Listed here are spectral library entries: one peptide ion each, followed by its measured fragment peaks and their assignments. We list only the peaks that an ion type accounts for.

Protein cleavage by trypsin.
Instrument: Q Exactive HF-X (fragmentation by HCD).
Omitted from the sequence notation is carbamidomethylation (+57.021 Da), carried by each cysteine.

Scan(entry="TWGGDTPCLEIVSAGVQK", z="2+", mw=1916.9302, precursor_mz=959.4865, ions={129.068: (12, "int. AG"), 129.104: (7, "y_1-H2O"), 147.115: (7, "y_1"), 159.094: (7, "immonium W"), 230.078: (5, "int. GGD"), 257.164: (6, "y_2-H2O"), 258.094: (6, "int. PC"), 258.148: (9, "y_2-NH3"), 260.143: (59, "a_2"), 275.175: (12, "y_2"), 288.138: (48, "b_2"), 331.130: (16, "int. GGDT"), 345.161: (8, "b_3"), 371.183: (6, "int. PCL"), 374.245: (4, "y_3"), 402.183: (4, "b_4"), 416.162: (11, "int. WGGD"), 431.268: (22, "y_4"), 499.200: (10, "b_5-H2O"), 500.224: (10, "int. PCLE"), 502.306: (14, "y_5"), 517.209: (13, "b_5"), 589.339: (55, "y_6"), 600.246: (19, "b_6-H2O"), 613.312: (8, "int. PCLEI"), 618.260: (14, "b_6"), 650.859: (36, "y_12²⁺"), 688.408: (33, "y_7"), 712.382: (8, "int. PCLEIV"), 801.495: (23, "y_8"), 806.914: (5, "y_16-H2O²⁺"), 930.540: (23, "y_9"), 950.480: (7, "prec-H2O²⁺"), 1043.631: (12, "y_10"), 1203.651: (9, "y_11"), 1300.712: (100, "y_12"), 1401.763: (14, "y_13"), 1516.787: (4, "y_14"), 1573.812: (6, "y_15"), 1630.833: (25, "y_16")})
Probability correct: 0.99

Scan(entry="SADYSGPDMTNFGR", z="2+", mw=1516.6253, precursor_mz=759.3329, ions={131.083: (22, "a_2"), 136.078: (46, "immonium Y"), 159.079: (34, "b_2"), 175.121: (9, "y_1"), 223.111: (4, "int. YS-CO"), 232.144: (15, "y_2"), 251.106: (36, "int. YS"), 256.097: (4, "b_3-H2O"), 274.107: (100, "b_3"), 279.102: (13, "int. DY"), 348.124: (6, "int. DYS-H2O"), 366.135: (8, "int. DYS"), 379.214: (9, "y_3"), 409.178: (18, "a_4"), 419.163: (4, "b_4-H2O"), 437.173: (8, "b_4"), 469.220: (14, "y_8²⁺"), 493.259: (12, "y_4"), 497.731: (8, "y_9²⁺"), 506.194: (5, "b_5-H2O"), 524.206: (8, "b_5"), 541.248: (6, "y_10²⁺"), 563.217: (4, "b_6-H2O"), 581.227: (5, "b_6"), 594.308: (22, "y_5"), 725.350: (24, "y_6"), 840.380: (7, "y_7"), 937.433: (58, "y_8"), 994.455: (89, "y_9"), 1063.479: (5, "y_10-H2O"), 1081.488: (81, "y_10"), 1244.554: (11, "y_11"), 1359.580: (7, "y_12")})
Probability correct: 0.99

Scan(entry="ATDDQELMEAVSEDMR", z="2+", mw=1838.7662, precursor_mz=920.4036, ions={173.095: (14, "b_2"), 175.124: (15, "y_1"), 306.164: (61, "y_2"), 403.151: (18, "b_4"), 421.191: (16, "y_3"), 531.211: (15, "b_5"), 637.269: (82, "y_5"), 642.241: (13, "b_6-H2O"), 660.256: (25, "b_6"), 736.340: (39, "y_6"), 755.326: (13, "b_7-H2O"), 773.342: (14, "b_7"), 807.373: (57, "y_7"), 936.421: (77, "y_8"), 1067.464: (100, "y_9"), 1180.550: (65, "y_10"), 1309.597: (35, "y_11")})
Probability correct: 0.99

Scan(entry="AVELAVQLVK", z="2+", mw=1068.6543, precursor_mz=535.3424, ions={102.057: (5, "immonium E"), 129.104: (7, "y_1-H2O"), 130.088: (7, "y_1-NH3"), 143.120: (100, "a_2"), 147.115: (16, "y_1"), 171.115: (58, "b_2"), 201.126: (5, "int. VE-CO"), 215.142: (9, "int. EL-CO"), 225.127: (3, "int. EL-H2O"), 228.137: (5, "int. VQ"), 229.122: (5, "int. VE"), 242.152: (4, "int. QL"), 243.137: (4, "int. EL"), 246.185: (8, "y_2"), 296.165: (3, "int. ELA-H2O"), 299.175: (8, "int. AVQ"), 300.159: (22, "b_3"), 314.176: (4, "int. ELA"), 341.223: (7, "int. VQL"), 342.208: (2, "int. VEL"), 359.270: (11, "y_3"), 395.234: (4, "b_4-H2O"), 412.261: (10, "int. LAVQ"), 413.246: (6, "b_4"), 469.323: (3, "y_4-H2O"), 470.308: (5, "y_4-NH3"), 484.285: (3, "b_5"), 487.330: (16, "y_4"), 586.399: (20, "y_5"), 657.438: (36, "y_6"), 770.525: (25, "y_7"), 881.558: (6, "y_8-H2O"), 882.537: (2, "y_8-NH3"), 899.567: (45, "y_8")})
Probability correct: 0.99